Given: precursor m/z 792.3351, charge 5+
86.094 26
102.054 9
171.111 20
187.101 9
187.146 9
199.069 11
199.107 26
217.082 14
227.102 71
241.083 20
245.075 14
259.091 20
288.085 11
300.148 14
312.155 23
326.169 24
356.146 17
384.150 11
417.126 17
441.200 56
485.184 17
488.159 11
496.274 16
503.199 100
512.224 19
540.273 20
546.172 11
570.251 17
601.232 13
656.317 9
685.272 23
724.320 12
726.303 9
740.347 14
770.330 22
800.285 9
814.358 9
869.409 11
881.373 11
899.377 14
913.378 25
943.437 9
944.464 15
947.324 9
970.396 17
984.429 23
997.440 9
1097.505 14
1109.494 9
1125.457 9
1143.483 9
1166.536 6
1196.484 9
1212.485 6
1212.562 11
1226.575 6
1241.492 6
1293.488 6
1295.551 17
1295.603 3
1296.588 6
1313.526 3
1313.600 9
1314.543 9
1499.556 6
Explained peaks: 86.094 Imm-L/I, 102.054 Imm-E, 171.111 b2+, 259.091 y2-H2O+, 288.085 GDD internal, 312.155 PVD internal, 326.169 EPV internal, 356.146 EPE internal, 417.126 EGDD internal, 441.200 EPVD internal, 485.184 y4-H2O+, 496.274 b5+, 503.199 y4+, 685.272 PVDEED internal, 740.347 b7+, 984.429 b9+, 1097.505 b10+, 1295.551 b12-H2O+, 1313.600 b12+
Best candidate: VAEPVDEEDLDTIDGSAAEGDDEIAPEVDVDDEPEEE [possible, 60%] or another sequence or form [possible, 40%]
Neutral mass: 3956.639 Da

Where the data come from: Proteolysis was carried out with trypsin.